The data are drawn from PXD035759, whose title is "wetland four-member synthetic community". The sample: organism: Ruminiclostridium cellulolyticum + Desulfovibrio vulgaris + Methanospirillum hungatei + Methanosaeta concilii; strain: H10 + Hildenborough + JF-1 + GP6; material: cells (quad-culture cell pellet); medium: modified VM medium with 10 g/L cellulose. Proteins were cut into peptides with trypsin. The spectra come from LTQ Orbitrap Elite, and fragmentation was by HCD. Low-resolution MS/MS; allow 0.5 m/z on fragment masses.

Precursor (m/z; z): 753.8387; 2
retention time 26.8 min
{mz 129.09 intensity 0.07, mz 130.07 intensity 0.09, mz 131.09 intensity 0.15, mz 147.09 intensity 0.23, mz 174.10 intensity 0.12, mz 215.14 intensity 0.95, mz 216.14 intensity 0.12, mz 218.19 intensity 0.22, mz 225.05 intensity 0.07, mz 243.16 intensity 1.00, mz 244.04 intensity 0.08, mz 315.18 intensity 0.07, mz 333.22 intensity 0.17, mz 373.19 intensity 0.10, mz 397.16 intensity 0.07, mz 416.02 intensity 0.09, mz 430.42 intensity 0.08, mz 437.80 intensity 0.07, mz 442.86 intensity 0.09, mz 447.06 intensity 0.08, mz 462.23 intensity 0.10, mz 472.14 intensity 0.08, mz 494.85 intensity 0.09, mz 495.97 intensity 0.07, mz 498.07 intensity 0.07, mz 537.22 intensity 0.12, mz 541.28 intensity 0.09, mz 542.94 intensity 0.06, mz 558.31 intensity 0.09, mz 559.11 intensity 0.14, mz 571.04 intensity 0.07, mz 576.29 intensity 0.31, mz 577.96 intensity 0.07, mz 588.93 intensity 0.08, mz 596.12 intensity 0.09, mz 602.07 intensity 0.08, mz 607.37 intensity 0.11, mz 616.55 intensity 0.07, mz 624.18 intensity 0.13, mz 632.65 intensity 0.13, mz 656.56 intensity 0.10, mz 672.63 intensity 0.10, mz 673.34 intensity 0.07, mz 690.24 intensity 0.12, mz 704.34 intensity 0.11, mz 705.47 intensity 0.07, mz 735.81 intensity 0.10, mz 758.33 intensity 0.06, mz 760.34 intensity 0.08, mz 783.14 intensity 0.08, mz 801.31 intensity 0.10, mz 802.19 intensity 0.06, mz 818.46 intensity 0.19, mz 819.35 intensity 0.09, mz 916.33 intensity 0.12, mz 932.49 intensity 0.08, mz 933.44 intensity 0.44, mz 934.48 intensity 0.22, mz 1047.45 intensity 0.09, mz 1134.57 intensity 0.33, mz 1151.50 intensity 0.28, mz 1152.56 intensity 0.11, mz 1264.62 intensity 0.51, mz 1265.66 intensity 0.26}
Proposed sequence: LELW(+31.99)DNQNEDAK
Confidence: 90%
Formula: C63H95N17O26
Monoisotopic mass: 1505.6634 Da
Error: -0.4 ppm
Share of listed intensity explained: 61%
Backbone bonds with an ion: 10 of 11
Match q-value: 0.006
Neutral mass: 1505.663 Da
Peak annotations:
{mz 129.09 intensity 0.07 y1-H2O, mz 130.07 intensity 0.09 y1-NH3, mz 131.09 intensity 0.15 n/a, mz 147.09 intensity 0.23 y1, mz 174.10 intensity 0.12 n/a, mz 215.14 intensity 0.95 a2, mz 216.14 intensity 0.12 n/a, mz 218.19 intensity 0.22 y2, mz 225.05 intensity 0.07 b2-H2O, mz 243.16 intensity 1.00 b2, mz 244.04 intensity 0.08 n/a, mz 315.18 intensity 0.07 y3-H2O, mz 333.22 intensity 0.17 y3, mz 373.19 intensity 0.10 n/a, mz 397.16 intensity 0.07 n/a, mz 416.02 intensity 0.09 n/a, mz 430.42 intensity 0.08 n/a, mz 437.80 intensity 0.07 n/a, mz 442.86 intensity 0.09 n/a, mz 447.06 intensity 0.08 n/a, mz 462.23 intensity 0.10 y4, mz 472.14 intensity 0.08 n/a, mz 494.85 intensity 0.09 n/a, mz 495.97 intensity 0.07 n/a, mz 498.07 intensity 0.07 n/a, mz 537.22 intensity 0.12 n/a, mz 541.28 intensity 0.09 n/a, mz 542.94 intensity 0.06 n/a, mz 558.31 intensity 0.09 y5-H2O, mz 559.11 intensity 0.14 n/a, mz 571.04 intensity 0.07 n/a, mz 576.29 intensity 0.31 y5, mz 577.96 intensity 0.07 n/a, mz 588.93 intensity 0.08 n/a, mz 596.12 intensity 0.09 n/a, mz 602.07 intensity 0.08 n/a, mz 607.37 intensity 0.11 n/a, mz 616.55 intensity 0.07 n/a, mz 624.18 intensity 0.13 n/a, mz 632.65 intensity 0.13 n/a, mz 656.56 intensity 0.10 n/a, mz 672.63 intensity 0.10 n/a, mz 673.34 intensity 0.07 n/a, mz 690.24 intensity 0.12 n/a, mz 704.34 intensity 0.11 y6, mz 705.47 intensity 0.07 y6 isotope, mz 735.81 intensity 0.10 n/a, mz 758.33 intensity 0.06 n/a, mz 760.34 intensity 0.08 n/a, mz 783.14 intensity 0.08 n/a, mz 801.31 intensity 0.10 y7-NH3, mz 802.19 intensity 0.06 y7-NH3 isotope, mz 818.46 intensity 0.19 y7, mz 819.35 intensity 0.09 y7 isotope, mz 916.33 intensity 0.12 y8-NH3, mz 932.49 intensity 0.08 n/a, mz 933.44 intensity 0.44 y8, mz 934.48 intensity 0.22 y8 isotope, mz 1047.45 intensity 0.09 n/a, mz 1134.57 intensity 0.33 n/a, mz 1151.50 intensity 0.28 y9, mz 1152.56 intensity 0.11 y9 isotope, mz 1264.62 intensity 0.51 y10, mz 1265.66 intensity 0.26 y10 isotope}